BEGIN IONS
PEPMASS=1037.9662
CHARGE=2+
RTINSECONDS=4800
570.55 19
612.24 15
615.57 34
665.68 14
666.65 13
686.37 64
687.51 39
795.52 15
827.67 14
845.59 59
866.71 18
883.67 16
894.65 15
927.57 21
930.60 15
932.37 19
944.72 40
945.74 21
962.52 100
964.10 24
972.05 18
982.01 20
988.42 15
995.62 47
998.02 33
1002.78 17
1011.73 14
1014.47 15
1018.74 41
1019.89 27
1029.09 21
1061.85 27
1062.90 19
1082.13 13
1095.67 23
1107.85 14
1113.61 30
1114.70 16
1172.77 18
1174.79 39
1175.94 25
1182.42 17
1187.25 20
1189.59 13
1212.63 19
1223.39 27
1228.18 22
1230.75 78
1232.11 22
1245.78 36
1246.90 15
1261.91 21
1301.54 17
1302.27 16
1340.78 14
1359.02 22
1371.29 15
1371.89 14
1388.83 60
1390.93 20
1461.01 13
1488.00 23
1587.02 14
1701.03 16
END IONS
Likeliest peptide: EEDDVVSEDLVQQDVQDL
Est. probability: 0.99
Runners-up: none in contention
Modifications: none; Chemical formula: C85H135N21O39; Precursor error: -2.3 ppm; Intensity explained: 30%; Protein: Annexin A6 (ANXA6, P08133); Residues: 167-184; Order not shown by the fragments: E1-D4, S7-E8, Q12-V15, Q16-L18
Peak assignments: y7 at 845.59, y8 at 944.72, y8 isotope at 945.74, b9 at 1018.74, b9 isotope at 1019.89, p-18^2 at 1029.09, b10-18 at 1113.61, b10-18 isotope at 1114.70, y10 at 1172.77, b11 at 1230.75, b12-18 at 1340.78, y12 at 1388.83, y13 at 1488.00, y14 at 1587.02, b15 at 1701.03

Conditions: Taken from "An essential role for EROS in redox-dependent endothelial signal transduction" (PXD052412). Species: Homo sapiens. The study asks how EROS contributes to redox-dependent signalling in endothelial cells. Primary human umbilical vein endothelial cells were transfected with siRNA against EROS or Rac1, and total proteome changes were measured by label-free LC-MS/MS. The sample: strain: HUVEC; material: cells. Protein cleavage by trypsin. The peptide ions were fragmented by CID; the mass spectrometer was LTQ Orbitrap Elite. Fragment masses are of low resolution, good to about 0.5 m/z.